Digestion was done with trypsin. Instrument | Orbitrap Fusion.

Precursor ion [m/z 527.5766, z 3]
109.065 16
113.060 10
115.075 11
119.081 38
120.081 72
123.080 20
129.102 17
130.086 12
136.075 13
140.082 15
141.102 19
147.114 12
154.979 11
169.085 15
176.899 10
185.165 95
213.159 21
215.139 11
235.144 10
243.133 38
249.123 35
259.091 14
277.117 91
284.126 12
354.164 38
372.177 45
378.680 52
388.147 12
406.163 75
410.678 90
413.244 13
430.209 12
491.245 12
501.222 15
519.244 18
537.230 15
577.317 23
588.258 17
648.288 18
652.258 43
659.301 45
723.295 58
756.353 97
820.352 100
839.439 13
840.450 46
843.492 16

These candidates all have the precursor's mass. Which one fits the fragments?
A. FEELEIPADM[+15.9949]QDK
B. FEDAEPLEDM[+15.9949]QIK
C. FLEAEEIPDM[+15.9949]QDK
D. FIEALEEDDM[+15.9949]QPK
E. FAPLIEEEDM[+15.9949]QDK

FEELEIPADM[+15.9949]QDK, choice A.

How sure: 0.99
Assignments:
120.081: imm(F)
129.102: y1-H2O
130.086: y1-NH3
147.114: y1
215.139: int. EL-CO
243.133: int. EL
249.123: a2
259.091: int. EE
277.117: b2
284.126: int. PAD
354.164: int. EEL-H2O
372.177: int. EEL
378.680: y7-CH4SO(2+)
388.147: b3-H2O
406.163: b3
410.678: y7(2+)
519.244: b4
537.230: y4
588.258: y5-CH4SO
648.288: b5
652.258: y5
659.301: y6-CH4SO
723.295: y6
756.353: y7-CH4SO
820.352: y7